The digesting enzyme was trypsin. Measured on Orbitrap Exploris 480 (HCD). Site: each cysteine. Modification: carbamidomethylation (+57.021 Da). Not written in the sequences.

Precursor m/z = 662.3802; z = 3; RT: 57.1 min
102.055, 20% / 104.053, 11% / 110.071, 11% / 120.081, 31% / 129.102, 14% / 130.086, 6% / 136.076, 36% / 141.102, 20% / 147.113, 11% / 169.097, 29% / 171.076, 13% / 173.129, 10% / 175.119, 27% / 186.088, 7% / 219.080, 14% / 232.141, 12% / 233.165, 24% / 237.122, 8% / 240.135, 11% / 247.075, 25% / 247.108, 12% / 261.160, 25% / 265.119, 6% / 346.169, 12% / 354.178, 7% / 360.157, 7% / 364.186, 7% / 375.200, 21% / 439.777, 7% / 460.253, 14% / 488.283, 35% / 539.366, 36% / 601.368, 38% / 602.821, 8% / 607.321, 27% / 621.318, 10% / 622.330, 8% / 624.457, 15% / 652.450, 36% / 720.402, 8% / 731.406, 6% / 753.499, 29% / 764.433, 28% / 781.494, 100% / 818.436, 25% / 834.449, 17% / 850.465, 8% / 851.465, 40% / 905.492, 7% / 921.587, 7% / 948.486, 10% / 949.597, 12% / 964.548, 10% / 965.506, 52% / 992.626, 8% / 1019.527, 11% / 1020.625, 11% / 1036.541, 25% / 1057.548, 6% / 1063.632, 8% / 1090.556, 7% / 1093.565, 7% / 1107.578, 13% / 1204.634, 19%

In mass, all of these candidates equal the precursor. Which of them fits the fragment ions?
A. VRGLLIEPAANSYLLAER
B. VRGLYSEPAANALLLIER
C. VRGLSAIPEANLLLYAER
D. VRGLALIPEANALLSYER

A, that is, VRGLLIEPAANSYLLAER.

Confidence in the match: 0.99
Annotated peaks:
102.06 imm. E
120.08 b2-NH3++
136.08 imm. Y
141.10 internal PA-CO
169.10 internal PA
175.12 y1
186.09 internal AN
240.14 internal PAA
354.18 internal PAAN
364.19 internal SYL
375.20 y3
439.78 b8++
488.28 y4
539.37 b5
601.37 y5
602.82 y11++
624.46 a6
652.45 b6
753.50 a7
764.43 y6
781.49 b7
851.47 y7
948.49 y8-NH3
965.51 y8
992.63 a10
1019.53 y9-NH3
1020.63 b10
1036.54 y9
1090.56 y10-NH3
1107.58 y10
1204.63 y11